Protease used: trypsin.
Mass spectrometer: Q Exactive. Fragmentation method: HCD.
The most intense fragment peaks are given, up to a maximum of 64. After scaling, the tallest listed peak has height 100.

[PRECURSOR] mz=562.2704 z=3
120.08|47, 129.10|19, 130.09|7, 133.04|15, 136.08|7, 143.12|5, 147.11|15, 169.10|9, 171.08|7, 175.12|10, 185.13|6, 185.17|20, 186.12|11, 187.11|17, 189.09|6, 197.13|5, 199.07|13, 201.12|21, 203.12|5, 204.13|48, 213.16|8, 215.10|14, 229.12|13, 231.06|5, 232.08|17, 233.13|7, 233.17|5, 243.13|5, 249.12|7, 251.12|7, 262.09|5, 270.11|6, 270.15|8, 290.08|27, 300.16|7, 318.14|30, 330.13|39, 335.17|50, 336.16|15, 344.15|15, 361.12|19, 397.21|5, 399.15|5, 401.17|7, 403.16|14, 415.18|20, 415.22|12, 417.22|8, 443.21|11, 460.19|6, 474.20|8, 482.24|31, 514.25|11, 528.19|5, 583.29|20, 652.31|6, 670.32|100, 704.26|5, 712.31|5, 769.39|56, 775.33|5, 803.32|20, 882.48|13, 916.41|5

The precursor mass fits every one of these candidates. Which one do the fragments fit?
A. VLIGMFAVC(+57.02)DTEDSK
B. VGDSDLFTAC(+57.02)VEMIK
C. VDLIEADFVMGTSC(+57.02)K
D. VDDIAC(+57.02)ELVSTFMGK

Choice D, VDDIAC(+57.02)ELVSTFMGK.

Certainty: confident
Peak identities: 120.08: immonium F | 129.10: y1-H2O | 130.09: y1-NH3 | 133.04: immonium C(cam) | 147.11: y1 | 171.08: internal-ST-H2O | 185.13: internal-IA | 185.17: internal-LV-CO | 186.12: y2-H2O | 187.11: a2 | 189.09: internal-ST | 201.12: internal-DI-CO | 204.13: y2 | 213.16: internal-LV | 215.10: b2 | 229.12: internal-DI | 231.06: internal-DD | 232.08: internal-AC(+57.02) | 243.13: internal-EL | 249.12: internal-TF | 262.09: internal-C(+57.02)E-CO | 290.08: internal-C(+57.02)E | 300.16: internal-DIA | 318.14: y3-NH3 | 330.13: b3 | 335.17: y3 | 336.16: internal-STF | 344.15: internal-DDI | 361.12: internal-AC(+57.02)E | 403.16: internal-C(+57.02)EL | 415.18: internal-DDIA | 415.22: a4 | 443.21: b4 | 460.19: internal-DIAC(+57.02) | 474.20: internal-IAC(+57.02)E | 482.24: y4 | 514.25: b5 | 583.29: y5 | 652.31: y6-H2O | 670.32: y6 | 769.39: y7 | 775.33: a7 | 803.32: b7 | 882.48: y8 | 916.41: b8